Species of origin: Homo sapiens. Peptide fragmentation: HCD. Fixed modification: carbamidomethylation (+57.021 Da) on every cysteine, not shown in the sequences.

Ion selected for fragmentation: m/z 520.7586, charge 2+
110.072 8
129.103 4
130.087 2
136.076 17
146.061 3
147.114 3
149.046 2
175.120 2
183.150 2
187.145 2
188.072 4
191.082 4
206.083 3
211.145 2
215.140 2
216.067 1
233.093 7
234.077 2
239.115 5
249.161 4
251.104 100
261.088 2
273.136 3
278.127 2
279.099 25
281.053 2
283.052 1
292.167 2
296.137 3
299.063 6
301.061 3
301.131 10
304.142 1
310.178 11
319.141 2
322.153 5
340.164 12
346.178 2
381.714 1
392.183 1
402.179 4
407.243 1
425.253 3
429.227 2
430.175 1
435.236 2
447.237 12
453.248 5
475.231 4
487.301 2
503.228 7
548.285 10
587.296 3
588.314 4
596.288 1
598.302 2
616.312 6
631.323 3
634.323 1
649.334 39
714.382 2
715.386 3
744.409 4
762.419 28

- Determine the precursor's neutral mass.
  1039.503 Da, i.e. (m/z − 1.00728) × 2.

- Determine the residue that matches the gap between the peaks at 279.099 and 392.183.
  Spacing 113.084 -> leucine or isoleucine (L/I), residue mass 113.084.

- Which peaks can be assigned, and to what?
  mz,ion
147.114,y1 +K
310.178,y2 +Y
447.237,y3 +H
548.285,y4 +T
649.334,y5 +T
762.419,y6 +I
381.714,y6++
279.099,b2 +DY
392.183,b3 +I
129.103,y1-H2O
130.087,y1-NH3
292.167,y2-H2O
429.227,y3-H2O
631.323,y5-H2O
744.409,y6-H2O
261.088,b2-H2O
251.104,a2
187.145,internal IT-CO
215.140,internal IT
239.115,internal TH
273.136,internal HY-CO
301.131,internal HY
322.153,internal TTH-H2O
340.164,internal TTH
402.179,internal THY
453.248,internal ITTH
503.228,internal TTHY
110.072,immonium H
136.076,immonium Y

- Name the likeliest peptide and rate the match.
  DYITTHYK (0.99)